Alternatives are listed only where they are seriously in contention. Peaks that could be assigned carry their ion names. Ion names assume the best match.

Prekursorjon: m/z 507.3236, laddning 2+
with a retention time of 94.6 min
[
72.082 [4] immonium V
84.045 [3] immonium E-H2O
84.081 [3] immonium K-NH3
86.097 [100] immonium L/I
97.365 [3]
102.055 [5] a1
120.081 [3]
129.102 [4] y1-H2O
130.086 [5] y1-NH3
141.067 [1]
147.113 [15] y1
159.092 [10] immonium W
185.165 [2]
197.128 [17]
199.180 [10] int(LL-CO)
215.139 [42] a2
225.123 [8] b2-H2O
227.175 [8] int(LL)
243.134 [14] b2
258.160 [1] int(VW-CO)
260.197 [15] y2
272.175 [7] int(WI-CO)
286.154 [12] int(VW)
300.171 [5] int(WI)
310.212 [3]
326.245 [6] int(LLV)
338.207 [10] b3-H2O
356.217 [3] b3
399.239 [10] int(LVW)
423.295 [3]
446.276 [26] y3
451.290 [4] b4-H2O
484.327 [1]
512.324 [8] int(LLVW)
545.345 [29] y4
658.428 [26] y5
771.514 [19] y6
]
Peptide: ELLLVWIK, very high, 99%
Chemical formula: C51H84N10O11; Precursor error: +0.5 ppm; Bonds covered: 6 of 7; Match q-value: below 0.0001; Protein's organism: Paracoccus denitrificans; Order not shown by the fragments: E1-L2

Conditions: Sample from Paracoccus denitrificans SD1. Conditions of this sample: material: cells. The proteins underwent trypsin digestion. Peptides were fragmented with HCD and the spectra were recorded on Orbitrap Exploris 480.